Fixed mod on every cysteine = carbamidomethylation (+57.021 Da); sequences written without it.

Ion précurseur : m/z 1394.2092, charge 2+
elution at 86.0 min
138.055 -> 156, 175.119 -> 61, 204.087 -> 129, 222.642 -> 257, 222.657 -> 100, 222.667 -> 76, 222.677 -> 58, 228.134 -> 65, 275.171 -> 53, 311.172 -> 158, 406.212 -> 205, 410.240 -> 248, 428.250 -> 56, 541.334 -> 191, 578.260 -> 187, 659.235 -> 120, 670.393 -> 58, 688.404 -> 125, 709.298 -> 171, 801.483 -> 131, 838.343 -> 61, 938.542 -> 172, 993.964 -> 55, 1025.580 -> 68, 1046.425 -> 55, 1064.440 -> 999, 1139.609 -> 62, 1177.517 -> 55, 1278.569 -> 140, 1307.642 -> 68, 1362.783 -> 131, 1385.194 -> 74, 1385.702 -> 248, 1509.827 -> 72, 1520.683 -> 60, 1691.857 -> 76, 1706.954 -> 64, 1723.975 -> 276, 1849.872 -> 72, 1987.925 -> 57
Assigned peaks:
- y2 +QK, 275.171
- y3 +M, 406.212
- y5 +GD, 578.260
- y6 +M, 709.298
- y7 +E, 838.343
- y9 +PE, 1064.440
- y10 +L, 1177.517
- y11 +T, 1278.569
- y13 +LE, 1520.683
- y16 +SNK, 1849.872
- y17²⁺ +H, 993.964
- b2 +NI, 228.134
- b4 +TV, 428.250
- b5 +L, 541.334
- b6 +F, 688.404
- b7 +L, 801.483
- b8 +H, 938.542
- b9 +S, 1025.580
- b10 +N, 1139.609
- b13 +KLE, 1509.827
- b15 +TL, 1723.975
- y9-H2O, 1046.425
- b3-H2O, 311.172
- b4-H2O, 410.240
- b6-H2O, 670.393
- b12-H2O, 1362.783
- b15-NH3, 1706.954
- prec-H2O²⁺, 1385.194
- prec-NH3²⁺, 1385.702
- PEEMGD internal, 659.235
First choice: NITVLFLHSNKLETLPEEMGDMQK - 99%
Chemical formula: C122H199N31O39S2
Calculated mass: 2786.3983 Da
Error: +2.0 ppm
Intensity explained: 81%
Bonds covered: 17 of 23
Precursor neutral mass: 2786.404 Da

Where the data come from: The analysed material came from Homo sapiens. Recorded for this sample: material: kidney tissue; method: LC-MS/MS, Q Exactive HF. Digested with trypsin. The technique used to fragment the peptides was HCD.